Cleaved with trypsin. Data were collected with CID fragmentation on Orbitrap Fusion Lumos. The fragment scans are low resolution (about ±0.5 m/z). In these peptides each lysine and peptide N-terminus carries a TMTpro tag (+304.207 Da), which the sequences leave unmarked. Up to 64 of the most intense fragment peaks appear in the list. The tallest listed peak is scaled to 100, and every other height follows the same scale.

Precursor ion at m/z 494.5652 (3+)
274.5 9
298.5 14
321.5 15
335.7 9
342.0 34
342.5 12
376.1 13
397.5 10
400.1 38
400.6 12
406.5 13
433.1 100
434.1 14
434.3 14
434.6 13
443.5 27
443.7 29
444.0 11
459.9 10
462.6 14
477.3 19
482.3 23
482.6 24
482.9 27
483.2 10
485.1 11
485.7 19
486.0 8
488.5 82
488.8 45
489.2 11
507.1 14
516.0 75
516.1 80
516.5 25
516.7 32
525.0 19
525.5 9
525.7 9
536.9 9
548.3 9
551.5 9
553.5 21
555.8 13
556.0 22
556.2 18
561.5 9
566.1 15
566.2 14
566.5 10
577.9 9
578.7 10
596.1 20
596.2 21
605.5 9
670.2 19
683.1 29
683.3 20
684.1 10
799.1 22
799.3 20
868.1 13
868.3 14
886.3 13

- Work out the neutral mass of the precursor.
  Subtract 1.00728 from the m/z and multiply the result by 3: 1480.674 Da.

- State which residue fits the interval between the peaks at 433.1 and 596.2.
  Gap: 163.1 | Match: tyrosine (Y) | Residue mass: 163.1

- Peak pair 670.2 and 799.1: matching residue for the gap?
  They sit 128.9 apart, and that matches glutamate (E) (residue mass 129.0).

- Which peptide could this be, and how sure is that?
  DSYESYGNSR
Estimated probability: 99%
Other contenders: -

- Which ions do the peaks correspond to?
  298.5 (y5^2+), 342.0 (y6^2+), 376.1 (y3), 400.1 (b4^2+), 406.5 (y7^2+), 433.1 (y4), 434.1 (y4 M+1), 443.7 (b5^2+), 507.1 (b2), 516.1 (b6-18^2+), 596.2 (y5), 670.2 (b3), 683.1 (y6), 799.1 (b4), 886.3 (b5)

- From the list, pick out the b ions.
  b2, b3, b4 and b5.